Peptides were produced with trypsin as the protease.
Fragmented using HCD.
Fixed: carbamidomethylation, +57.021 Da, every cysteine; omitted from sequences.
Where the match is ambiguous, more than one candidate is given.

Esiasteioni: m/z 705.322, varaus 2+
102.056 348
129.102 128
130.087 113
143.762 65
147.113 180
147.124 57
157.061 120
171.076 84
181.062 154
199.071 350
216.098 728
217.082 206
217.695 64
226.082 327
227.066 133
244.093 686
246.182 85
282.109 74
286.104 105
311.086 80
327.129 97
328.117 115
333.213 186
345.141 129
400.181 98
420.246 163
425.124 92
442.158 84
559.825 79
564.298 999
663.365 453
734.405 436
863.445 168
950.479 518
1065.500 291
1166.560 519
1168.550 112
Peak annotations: y6 (564.298), a2 (216.098), b2 (244.093), y12 (1166.560), y10 (950.479), y7 (663.365), y8 (734.405), internal TD-H2O (199.071), Imm-E (102.056), b2-H2O (226.082), y11 (1065.500), internal TD (217.082), y3 (333.213), y1 (147.113), y9 (863.445), y4 (420.246), b2-NH3 (227.066), b3 (345.141), y1-H2O (129.102), b3-NH3 (328.117), y1-NH3 (130.087), b3-H2O (327.129), y2 (246.182), b4-H2O (442.158)
Ranking: {"NETDSEAVGSSSVK": "firm"}
Calculated mass: 1408.6318 Da; Share of listed intensity explained: 86%; Bonds covered: 11 of 13; Precursor neutral mass: 1408.629 Da; Residues the ladder does not order: N1-E2, G9-S10